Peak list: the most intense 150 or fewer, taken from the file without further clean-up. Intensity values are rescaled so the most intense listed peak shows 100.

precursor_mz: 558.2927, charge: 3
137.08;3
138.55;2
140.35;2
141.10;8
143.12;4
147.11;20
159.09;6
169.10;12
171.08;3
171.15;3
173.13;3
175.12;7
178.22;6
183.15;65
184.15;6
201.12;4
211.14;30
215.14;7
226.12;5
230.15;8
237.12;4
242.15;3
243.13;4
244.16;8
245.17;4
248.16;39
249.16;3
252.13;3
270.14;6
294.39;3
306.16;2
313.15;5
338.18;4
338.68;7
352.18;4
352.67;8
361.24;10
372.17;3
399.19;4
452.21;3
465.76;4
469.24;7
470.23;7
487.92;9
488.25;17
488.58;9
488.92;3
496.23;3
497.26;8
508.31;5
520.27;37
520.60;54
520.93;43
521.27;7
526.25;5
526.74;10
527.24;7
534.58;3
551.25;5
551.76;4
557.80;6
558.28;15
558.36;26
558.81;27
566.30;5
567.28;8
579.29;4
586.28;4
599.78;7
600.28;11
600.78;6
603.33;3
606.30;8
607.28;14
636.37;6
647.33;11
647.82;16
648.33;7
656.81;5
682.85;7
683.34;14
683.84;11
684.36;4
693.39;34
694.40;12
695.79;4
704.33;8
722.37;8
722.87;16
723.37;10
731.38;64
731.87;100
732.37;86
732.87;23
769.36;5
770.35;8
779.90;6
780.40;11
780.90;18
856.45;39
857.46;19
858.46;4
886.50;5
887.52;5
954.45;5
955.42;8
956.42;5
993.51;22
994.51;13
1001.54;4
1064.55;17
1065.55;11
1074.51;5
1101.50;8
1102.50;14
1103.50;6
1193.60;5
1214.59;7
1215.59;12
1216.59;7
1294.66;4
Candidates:
1) LPPATQ(+0.98)AHYGGAFLTK (98%)
Modified residues: deamidation on Q6 | Share of listed intensity explained: 60% | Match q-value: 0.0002 | Protein match: Retinol dehydrogenase 5 (RDH5, Q92781) | Residues whose order the peaks leave open: G11-A12
Matched peaks:
141.10 → int. PA-CO
147.11 → y1+
169.10 → int. PA
183.15 → a2+
184.15 → a2+ isotope
211.14 → b2+
215.14 → int. LT
230.15 → y2-H2O+
248.16 → y2+
249.16 → y2+ isotope
252.13 → int. PAT-H2O
270.14 → int. PAT
361.24 → y3+
488.25 → y9-H2O++
497.26 → y9++
508.31 → y4+
520.60 → y15+++
520.93 → y15+++ isotope
521.27 → y15+++ 2nd isotope
607.28 → int. PATQ(+0.98)AH
636.37 → y6+
647.82 → y12++
648.33 → y12++ isotope
656.81 → b13++
683.34 → y13++
683.84 → y13++ isotope
693.39 → y7+
694.40 → y7+ isotope
722.87 → y14-H2O++
723.37 → y14-H2O++ isotope
731.87 → y14++
732.37 → y14++ isotope
732.87 → y14++ 2nd isotope
780.40 → y15++
780.90 → y15++ isotope
856.45 → y8+
857.46 → y8+ isotope
858.46 → y8+ 2nd isotope
993.51 → y9+
994.51 → y9+ isotope
1064.55 → y10+
1065.55 → y10+ isotope
1193.60 → y11+
1294.66 → y12+

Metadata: Species: Homo sapiens. The sample: material: retinal pigment epithelium, organelle-enriched fraction; clinical group: no AMD (Minnesota Grading System stage 1). Enzyme: trypsin. Source instrument: Orbitrap Fusion Lumos.